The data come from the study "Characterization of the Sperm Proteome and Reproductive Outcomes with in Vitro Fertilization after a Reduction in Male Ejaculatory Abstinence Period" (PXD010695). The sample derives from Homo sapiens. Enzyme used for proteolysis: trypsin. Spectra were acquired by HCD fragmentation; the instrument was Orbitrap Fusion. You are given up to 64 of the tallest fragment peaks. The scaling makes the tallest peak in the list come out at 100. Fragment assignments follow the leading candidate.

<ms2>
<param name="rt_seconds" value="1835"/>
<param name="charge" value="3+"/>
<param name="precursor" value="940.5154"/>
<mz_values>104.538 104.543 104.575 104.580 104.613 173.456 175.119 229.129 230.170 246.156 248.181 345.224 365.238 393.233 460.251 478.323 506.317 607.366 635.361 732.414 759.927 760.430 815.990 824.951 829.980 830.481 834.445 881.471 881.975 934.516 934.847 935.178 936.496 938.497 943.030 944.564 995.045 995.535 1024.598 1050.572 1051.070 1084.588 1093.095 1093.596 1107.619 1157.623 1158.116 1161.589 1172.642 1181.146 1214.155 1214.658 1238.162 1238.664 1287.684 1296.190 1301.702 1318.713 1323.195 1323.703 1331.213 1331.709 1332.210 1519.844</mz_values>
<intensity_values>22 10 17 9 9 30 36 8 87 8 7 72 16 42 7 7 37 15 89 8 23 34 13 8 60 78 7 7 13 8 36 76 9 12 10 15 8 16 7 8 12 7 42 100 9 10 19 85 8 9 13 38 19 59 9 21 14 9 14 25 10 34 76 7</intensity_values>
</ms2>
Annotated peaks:
* 175.119 = y1 +R
* 246.156 = y2 +A
* 345.224 = y3 +V
* 460.251 = y4 +D
* 834.445 = y7 +NLF
* 1161.589 = y10 +PET
* 759.927 = y11²⁺ +K(tmt)
* 881.471 = y13²⁺ +NE
* 938.497 = y14²⁺ +N
* 1093.095 = y17²⁺ +PVL
* 1157.623 = y18²⁺ +E
* 1214.155 = y19²⁺ +L
* 393.233 = b1 +(tmt)-Y
* 506.317 = b2 +L
* 635.361 = b3 +E
* 732.414 = b4 +P
* 944.564 = b6 +VL
* 1172.642 = b8 +NN
* 1301.702 = b9 +E
* 829.980 = b10²⁺ +K(tmt)
* 943.030 = b12²⁺ +PE
* 1050.572 = b14²⁺ +TN
* 1238.162 = b17²⁺ +LFD
* 229.129 = y2-NH3
* 1084.588 = y17-NH3²⁺
* 365.238 = a1
* 478.323 = a2
* 607.366 = a3
* 934.516 = precursor-H2O³⁺
* 934.847 = precursor-NH3³⁺
* 230.170 = intact tag
* 760.430 = y11²⁺+i
* 830.481 = b10²⁺+i
* 881.975 = y13²⁺+i
* 935.178 = precursor-NH3³⁺+i
* 1051.070 = b14²⁺+i
* 1093.596 = y17²⁺+i
* 1158.116 = y18²⁺+i
Candidate sequences: {"(tmt)-YLEPVLNNEK(tmt)PETNLFDVAR": "99%"}
Chemical formula: C122[13C]8H205N29[15N]2O38; Precursor error: -1.0 ppm; Intensity explained: 70%; Cleavages seen: 16 of 19; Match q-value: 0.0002; Source protein: Sperm-associated antigen 17 (SPAG17, Q6Q759); Species: Homo sapiens; Observed mass: 2818.524 Da